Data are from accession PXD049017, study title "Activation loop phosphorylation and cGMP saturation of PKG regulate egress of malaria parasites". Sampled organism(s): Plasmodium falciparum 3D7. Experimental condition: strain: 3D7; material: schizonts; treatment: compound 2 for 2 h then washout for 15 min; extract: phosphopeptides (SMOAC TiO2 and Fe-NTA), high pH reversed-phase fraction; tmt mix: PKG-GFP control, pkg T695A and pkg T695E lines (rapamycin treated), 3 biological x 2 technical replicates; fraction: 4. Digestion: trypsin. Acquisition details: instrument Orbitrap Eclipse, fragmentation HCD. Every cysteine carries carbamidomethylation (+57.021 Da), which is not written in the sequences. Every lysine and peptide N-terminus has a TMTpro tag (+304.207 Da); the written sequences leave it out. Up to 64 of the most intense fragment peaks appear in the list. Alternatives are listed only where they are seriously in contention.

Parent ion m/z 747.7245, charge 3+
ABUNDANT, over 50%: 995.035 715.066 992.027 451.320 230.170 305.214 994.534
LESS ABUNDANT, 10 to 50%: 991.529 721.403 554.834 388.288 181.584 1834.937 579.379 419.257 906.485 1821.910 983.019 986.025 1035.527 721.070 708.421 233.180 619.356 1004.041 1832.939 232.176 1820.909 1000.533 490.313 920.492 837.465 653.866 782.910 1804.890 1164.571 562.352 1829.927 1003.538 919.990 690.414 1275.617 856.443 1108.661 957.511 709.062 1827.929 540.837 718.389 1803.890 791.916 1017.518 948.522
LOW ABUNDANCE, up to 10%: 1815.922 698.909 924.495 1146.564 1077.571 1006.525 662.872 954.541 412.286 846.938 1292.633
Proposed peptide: NKQEES[Phospho]EEQK
Conf.: 0.99
Could also be: n/a
Formula: C73[13C]21H157N18[15N]6O35P; Calculated monoisotopic mass: 2240.1507 Da; Precursor error: +0.4 ppm; Matched intensity: 38%; Bond coverage: 8 of 9; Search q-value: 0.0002; Protein: AP2 domain transcription factor AP2-O2, putative (PF3D7_0516800, Q8I3U0); Taxon: Plasmodium falciparum; Precursor neutral mass: 2240.152 Da; Order taken from the database: K2-Q3
Explained peaks: 451.320 -> y(1); 579.379 -> y(2); 708.421 -> y(3); 837.465 -> y(4); 419.257 -> b(1); 490.313 -> b(3) 2+; 1108.661 -> b(4); 554.834 -> b(4) 2+; 619.356 -> b(5) 2+; 562.352 -> y(2)-NH3; 690.414 -> y(3)-H2O; 906.485 -> y(5)-H3PO4; 1035.527 -> y(6)-H3PO4; 1164.571 -> y(7)-H3PO4; 1292.633 -> y(8)-H3PO4; 1804.890 -> y(9)-H2O; 653.866 -> b(6)-H3PO4 2+; 718.389 -> b(7)-H3PO4 2+; 782.910 -> b(8)-H3PO4 2+; 846.938 -> b(9)-H3PO4 2+; 715.066 -> precursor-H3PO4 3+; 305.214 -> tag ion